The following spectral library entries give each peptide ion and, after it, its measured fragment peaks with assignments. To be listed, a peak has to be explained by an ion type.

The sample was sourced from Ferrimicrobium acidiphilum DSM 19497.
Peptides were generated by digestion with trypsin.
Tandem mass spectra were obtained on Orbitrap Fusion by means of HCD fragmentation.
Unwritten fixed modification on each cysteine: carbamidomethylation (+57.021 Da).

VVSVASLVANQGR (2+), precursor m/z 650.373
171.149|37% = a2,
199.145|24% = b2,
268.167|20% = b3-H2O,
286.175|16% = b3,
357.212|12% = internal VSVA,
367.235|18% = b4-H2O,
474.242|20% = y4,
545.280|35% = y5,
638.388|13% = b7-H2O,
644.351|66% = y6,
757.431|28% = y7,
844.468|85% = y8,
915.504|100% = y9,
1014.569|19% = y10,
1101.603|92% = y11
Chance of being right: 0.99